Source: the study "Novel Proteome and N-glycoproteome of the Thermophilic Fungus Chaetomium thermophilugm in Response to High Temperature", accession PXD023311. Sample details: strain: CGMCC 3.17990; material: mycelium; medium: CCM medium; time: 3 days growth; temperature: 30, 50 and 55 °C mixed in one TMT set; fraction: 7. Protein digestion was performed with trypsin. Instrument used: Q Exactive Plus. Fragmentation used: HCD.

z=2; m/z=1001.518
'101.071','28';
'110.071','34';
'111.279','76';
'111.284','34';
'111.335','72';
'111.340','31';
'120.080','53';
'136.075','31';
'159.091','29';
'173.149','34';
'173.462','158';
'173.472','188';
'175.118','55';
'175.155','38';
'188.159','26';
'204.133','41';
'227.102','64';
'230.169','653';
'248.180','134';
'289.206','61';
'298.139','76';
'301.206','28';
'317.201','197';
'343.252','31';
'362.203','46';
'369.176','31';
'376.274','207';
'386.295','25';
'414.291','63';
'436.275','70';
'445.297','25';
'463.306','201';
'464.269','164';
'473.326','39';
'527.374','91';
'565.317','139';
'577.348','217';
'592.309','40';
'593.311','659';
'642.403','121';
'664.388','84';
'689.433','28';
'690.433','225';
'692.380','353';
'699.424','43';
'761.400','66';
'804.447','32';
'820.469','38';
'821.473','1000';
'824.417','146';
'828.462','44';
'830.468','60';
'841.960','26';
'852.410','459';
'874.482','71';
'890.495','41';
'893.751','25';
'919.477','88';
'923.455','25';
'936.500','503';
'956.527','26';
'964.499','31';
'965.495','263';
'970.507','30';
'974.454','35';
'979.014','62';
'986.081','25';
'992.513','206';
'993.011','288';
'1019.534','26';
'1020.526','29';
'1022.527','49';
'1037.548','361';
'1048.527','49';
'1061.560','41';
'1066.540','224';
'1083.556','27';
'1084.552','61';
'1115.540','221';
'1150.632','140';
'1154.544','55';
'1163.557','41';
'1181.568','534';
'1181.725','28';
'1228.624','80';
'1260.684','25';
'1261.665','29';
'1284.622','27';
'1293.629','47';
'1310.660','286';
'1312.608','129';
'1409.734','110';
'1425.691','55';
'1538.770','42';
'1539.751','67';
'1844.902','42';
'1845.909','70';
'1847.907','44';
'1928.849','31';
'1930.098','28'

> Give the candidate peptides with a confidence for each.
[+229.1629]-SFEVC[+57.0215]ITN[+0.9840]MLNSK[+229.1629] (high)

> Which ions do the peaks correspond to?
y1 (376.274), y2 (463.306), y3 (577.348), y4 (690.433), y5 (821.473), y6 (936.500), y7 (1037.548), y8 (1150.632), y9 (1310.660), y10 (1409.734), y11 (1538.770), b1 (317.201), b2 (464.269), b3 (593.311), b4 (692.380), b5 (852.410), b6 (965.495), b7 (1066.540), b8 (1181.568), b9 (1312.608), b10 (1425.691), y2-H2O (445.297), y5-NH3 (804.447), y6-NH3 (919.477), y7-H2O (1019.534), y7-NH3 (1020.526), y9-NH3 (1293.629), b7-H2O (1048.527), b8-H2O (1163.557), a1 (289.206), a2 (436.275), a3 (565.317), a4 (664.388), a5 (824.417), precursor-H2O 2+ (992.513), precursor-NH3 2+ (993.011), immonium F (120.080), whole tag (230.169)

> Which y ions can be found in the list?
y1, y2, y3, y4, y5, y6, y7, y8, y9, y10 and y11.